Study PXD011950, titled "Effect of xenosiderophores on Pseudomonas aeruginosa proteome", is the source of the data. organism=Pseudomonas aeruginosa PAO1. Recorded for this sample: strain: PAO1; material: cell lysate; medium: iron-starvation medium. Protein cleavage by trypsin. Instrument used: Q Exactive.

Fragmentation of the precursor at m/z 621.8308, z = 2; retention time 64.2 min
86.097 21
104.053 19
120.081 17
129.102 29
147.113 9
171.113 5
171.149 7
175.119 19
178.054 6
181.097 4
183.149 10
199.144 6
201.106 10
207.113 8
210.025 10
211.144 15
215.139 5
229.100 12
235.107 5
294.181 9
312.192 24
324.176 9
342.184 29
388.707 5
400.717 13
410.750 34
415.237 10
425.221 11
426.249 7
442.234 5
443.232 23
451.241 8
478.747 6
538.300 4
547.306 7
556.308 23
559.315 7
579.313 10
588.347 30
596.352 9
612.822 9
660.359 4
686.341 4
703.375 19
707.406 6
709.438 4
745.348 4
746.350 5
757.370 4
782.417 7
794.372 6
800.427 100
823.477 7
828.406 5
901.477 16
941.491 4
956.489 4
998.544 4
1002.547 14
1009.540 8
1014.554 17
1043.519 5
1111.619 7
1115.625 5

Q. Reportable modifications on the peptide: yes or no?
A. Nope.

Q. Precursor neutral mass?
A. (m/z − 1.00728) × 2 = 1241.647 Da.

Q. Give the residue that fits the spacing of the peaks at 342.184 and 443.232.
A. They sit 101.048 apart, and that matches threonine (T) (residue mass 101.048).

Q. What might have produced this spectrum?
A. LPMTPELQASR (confident)

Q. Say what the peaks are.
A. {"800.427": "y7+", "342.184": "b3+", "443.232": "b4+", "86.097": "imm. L/I", "175.119": "y1+", "104.053": "imm. M", "703.375": "y6+", "901.477": "y8+", "211.144": "b2+", "400.717": "y7++", "229.100": "int. PM", "425.221": "b4-H2O+", "183.149": "a2+", "201.106": "int. PM-CO", "415.237": "a4+", "612.822": "p-H2O++", "324.176": "b3-H2O+", "451.241": "y8++", "782.417": "b7+", "442.234": "y8-H2O++", "686.341": "y6-NH3+"}

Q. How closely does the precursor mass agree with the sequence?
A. Referenced to the computed m/z of 621.8292, the error is +2.6 ppm.